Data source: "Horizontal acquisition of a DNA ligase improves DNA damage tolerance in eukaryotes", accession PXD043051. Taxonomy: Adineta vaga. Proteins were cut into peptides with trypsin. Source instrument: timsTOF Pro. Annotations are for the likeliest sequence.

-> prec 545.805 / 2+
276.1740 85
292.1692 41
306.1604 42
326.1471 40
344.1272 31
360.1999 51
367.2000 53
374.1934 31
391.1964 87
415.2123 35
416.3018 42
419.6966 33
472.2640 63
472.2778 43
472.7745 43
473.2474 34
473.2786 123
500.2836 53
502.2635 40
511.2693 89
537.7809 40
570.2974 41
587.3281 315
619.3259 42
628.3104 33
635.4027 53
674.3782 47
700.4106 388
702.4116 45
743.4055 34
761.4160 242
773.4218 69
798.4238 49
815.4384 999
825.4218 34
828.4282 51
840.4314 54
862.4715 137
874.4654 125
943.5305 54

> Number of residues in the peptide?
Length: 9 residues.

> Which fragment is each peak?
815.4384 is y7; 700.4106 is y6; 587.3281 is y5; 473.2786 is y4; 391.1964 is b3; 276.1740 is b2; 472.2640 is y8++; 943.5305 is y8; 360.1999 is y3; 798.4238 is y7-NH3; 570.2974 is y5-NH3

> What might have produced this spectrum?
1. FKDLNLGQR - secure

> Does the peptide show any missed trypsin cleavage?
Uncut after K2; total 1.

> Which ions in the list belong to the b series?
b2 and b3.